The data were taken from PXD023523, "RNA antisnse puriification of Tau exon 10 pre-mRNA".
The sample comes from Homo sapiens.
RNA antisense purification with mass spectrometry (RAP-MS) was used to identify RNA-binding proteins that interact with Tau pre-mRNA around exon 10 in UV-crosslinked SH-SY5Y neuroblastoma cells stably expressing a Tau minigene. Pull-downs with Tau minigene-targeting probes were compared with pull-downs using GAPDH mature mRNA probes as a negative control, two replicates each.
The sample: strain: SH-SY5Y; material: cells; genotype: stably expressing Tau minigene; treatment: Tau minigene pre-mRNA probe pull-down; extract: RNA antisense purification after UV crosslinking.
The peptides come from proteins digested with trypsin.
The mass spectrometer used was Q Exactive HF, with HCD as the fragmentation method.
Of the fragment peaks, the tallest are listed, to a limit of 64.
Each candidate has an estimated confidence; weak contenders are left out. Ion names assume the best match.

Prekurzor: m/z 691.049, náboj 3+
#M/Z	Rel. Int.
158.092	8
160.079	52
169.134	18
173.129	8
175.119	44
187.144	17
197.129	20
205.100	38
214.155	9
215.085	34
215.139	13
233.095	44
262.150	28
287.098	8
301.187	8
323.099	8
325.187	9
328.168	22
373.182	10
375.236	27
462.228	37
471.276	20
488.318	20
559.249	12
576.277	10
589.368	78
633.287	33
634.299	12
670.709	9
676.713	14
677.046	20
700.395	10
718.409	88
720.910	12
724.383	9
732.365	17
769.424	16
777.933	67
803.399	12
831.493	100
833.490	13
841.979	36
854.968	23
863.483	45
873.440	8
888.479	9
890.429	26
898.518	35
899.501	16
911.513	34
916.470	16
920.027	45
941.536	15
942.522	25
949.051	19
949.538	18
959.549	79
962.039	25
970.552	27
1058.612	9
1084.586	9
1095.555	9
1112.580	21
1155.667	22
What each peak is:
158.092 → y1-NH3+
169.134 → int. PV-CO
175.119 → y1+
187.144 → int. TL-CO
197.129 → int. PV
205.100 → a2+
215.085 → b2-H2O+
215.139 → int. TL
233.095 → b2+
325.187 → int. PVQ
328.168 → b3-H2O+
375.236 → y3+
471.276 → y8-H2O++
488.318 → y4+
589.368 → y5+
700.395 → y6-H2O+
718.409 → y6+
720.910 → y12++
769.424 → b6-H2O+
777.933 → y13++
831.493 → y7+
854.968 → y14-NH3++
863.483 → y14++
911.513 → y15-NH3++
916.470 → b7+
920.027 → y15++
941.536 → y8-H2O+
942.522 → y8-NH3+
959.549 → y8+
962.039 → y16-NH3++
970.552 → y16++
1058.612 → y9+
1084.586 → a9+
1095.555 → b9-NH3+
1112.580 → b9+
1155.667 → y10+
Plausible peptides:
* MTLK(carb)NREPVQLETLSIR - probable, 90%
Modified residues: carbamylation on K4; Elemental formula: C88H155N27O28S; From protein: Small nuclear ribonucleoprotein Sm D1 (SNRPD1, P62314); Position in protein: 45-61; Taxon: Homo sapiens; Residues the ladder does not order: R6-E7, S15-I16